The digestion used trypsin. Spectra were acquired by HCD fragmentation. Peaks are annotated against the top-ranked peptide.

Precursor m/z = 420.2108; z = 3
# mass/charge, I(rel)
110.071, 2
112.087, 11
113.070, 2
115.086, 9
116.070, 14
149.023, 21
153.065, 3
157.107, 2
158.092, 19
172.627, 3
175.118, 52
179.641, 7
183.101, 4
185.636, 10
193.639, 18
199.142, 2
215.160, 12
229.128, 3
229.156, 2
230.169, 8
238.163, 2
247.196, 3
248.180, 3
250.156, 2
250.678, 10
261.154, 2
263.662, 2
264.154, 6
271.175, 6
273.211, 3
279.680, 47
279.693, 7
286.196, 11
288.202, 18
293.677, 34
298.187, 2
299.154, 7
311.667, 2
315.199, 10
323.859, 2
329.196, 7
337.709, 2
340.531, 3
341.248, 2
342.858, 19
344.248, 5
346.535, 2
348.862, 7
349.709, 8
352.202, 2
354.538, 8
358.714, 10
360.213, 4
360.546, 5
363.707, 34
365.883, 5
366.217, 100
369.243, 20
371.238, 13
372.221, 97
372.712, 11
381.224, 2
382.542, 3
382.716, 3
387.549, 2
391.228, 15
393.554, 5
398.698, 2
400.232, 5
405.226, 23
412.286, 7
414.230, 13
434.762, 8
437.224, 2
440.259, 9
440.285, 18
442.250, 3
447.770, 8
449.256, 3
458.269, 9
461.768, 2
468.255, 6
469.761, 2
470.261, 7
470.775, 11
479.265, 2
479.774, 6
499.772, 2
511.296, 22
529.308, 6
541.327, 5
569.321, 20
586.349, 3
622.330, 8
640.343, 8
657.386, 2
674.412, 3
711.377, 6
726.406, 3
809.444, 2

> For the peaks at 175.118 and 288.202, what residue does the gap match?
Peak-to-peak difference 113.084; matches leucine or isoleucine (L/I), residue mass 113.084.

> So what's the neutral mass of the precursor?
1257.611 Da, which is the difference m/z − 1.00728 multiplied by 3.

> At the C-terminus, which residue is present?
Arginine (R)

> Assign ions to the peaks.
175.12: y1
288.20: y2
193.64: b1++
229.16: b2++
586.35: b3
293.68: b3++
657.39: b4
329.20: b4++
157.11: y1-H2O
158.09: y1-NH3
271.18: y2-NH3
371.24: y3-CH4SO
440.29: b2-NH3
569.32: b3-NH3
726.41: b5-H3PO4
363.71: b5-H3PO4++
437.22: b6-H3PO4++
387.55: precursor-H3PO4+++
112.09: Imm-R-NH3
230.17: intact tag

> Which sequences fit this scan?
(+229.16)-RAEAS(+79.97)M(+15.99)LR
Chance of being right: 0.99

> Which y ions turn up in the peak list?
y1 and y2.

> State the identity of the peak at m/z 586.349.
The ion b3 accounts for m/z 586.349: the first 3 residues (RAE), charge 1+.

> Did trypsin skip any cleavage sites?
1 in total, after R1.